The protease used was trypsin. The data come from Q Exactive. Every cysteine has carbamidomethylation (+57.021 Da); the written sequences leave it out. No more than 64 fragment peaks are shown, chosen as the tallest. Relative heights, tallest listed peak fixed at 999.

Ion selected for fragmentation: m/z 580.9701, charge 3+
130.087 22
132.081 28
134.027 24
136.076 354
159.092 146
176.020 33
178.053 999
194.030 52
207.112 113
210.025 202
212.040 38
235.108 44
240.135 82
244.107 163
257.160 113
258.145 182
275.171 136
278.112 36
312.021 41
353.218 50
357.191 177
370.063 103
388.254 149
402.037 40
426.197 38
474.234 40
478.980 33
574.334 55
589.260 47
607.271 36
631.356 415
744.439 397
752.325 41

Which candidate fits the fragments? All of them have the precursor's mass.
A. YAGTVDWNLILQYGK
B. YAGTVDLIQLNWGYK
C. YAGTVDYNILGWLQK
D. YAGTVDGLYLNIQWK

C

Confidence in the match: almost certain, 99%
Explained peaks: [(130.087, "y1-NH3+"), (136.076, "Imm-Y"), (159.092, "Imm-W"), (207.112, "a2+"), (235.108, "b2+"), (244.107, "int. GW"), (257.160, "y2-H2O+"), (258.145, "y2-NH3+"), (275.171, "y2+"), (278.112, "int. YN"), (357.191, "int. LGW"), (388.254, "y3+"), (474.234, "b5-H2O+"), (574.334, "y4+"), (589.260, "b6-H2O+"), (607.271, "b6+"), (631.356, "y5+"), (744.439, "y6+"), (752.325, "b7-H2O+")]